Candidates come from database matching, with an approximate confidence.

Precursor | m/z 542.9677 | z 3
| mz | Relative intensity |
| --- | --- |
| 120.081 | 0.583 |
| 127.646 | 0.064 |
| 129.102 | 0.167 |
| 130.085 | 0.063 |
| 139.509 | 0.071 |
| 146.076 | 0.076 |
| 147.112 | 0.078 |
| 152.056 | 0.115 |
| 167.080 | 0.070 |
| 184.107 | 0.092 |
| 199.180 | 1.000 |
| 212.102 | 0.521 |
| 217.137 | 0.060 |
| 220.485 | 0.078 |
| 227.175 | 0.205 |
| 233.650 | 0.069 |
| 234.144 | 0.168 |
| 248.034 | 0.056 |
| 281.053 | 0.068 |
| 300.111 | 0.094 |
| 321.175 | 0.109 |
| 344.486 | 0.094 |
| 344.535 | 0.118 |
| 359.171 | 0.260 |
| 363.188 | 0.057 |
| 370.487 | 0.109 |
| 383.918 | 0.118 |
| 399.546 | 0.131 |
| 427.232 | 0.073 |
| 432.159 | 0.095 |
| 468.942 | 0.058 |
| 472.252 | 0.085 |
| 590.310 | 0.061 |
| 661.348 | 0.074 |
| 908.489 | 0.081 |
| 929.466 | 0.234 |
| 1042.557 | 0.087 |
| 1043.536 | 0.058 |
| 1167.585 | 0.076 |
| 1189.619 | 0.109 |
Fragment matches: none made
Possible sequences: unassigned

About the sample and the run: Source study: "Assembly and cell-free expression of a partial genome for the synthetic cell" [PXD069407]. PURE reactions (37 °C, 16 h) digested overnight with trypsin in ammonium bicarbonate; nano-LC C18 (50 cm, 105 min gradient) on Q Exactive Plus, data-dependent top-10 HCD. Sample details: material: cell-free expression reaction (PURE system); time: 16 h at 37 °C; extract: tryptic digest. The digestion used trypsin.